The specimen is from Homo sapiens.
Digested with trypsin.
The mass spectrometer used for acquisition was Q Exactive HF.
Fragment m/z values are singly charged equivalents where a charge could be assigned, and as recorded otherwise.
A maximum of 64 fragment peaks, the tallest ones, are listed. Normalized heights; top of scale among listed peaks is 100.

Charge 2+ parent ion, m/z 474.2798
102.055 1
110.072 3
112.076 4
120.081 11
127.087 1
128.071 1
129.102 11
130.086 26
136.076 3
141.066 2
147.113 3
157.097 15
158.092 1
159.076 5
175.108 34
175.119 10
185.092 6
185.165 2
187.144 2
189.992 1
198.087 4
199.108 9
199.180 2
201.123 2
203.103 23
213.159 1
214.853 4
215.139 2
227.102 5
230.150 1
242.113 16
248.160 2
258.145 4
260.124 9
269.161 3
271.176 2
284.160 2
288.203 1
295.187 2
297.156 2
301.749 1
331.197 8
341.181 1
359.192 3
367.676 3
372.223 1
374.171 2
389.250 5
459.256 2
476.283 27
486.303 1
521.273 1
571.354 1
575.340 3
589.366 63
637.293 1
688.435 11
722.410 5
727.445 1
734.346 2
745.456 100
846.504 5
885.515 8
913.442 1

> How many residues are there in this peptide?
Length: 9 residues.

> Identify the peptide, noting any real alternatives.
1. TTGVLSTLR, 0.99

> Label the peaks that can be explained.
129.10,internal-GV-CO
141.07,internal-TG-H2O
157.10,internal-GV
158.09,y1-NH3
159.08,internal-TG
175.11,a2
175.12,y1
185.09,b2-H2O
185.17,internal-VL-CO
187.14,internal-TL-CO
201.12,internal-LS
203.10,b2
213.16,internal-VL
215.14,internal-TL
242.11,b3-H2O
258.15,internal-TGV
260.12,b3
271.18,y2-NH3
288.20,y2
295.19,y5++
331.20,a4
341.18,b4-H2O
359.19,b4
372.22,y3-NH3
389.25,y3
459.26,y4-NH3
476.28,y4
571.35,y5-H2O
589.37,y5
688.44,y6
727.45,y7-H2O
745.46,y7
846.50,y8

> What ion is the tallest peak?
m/z 745.456 is due to y7, that is, the last 7 residues (GVLSTLR), charge 1+.

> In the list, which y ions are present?
y1, y2, y3, y4, y5, y6, y7 and y8.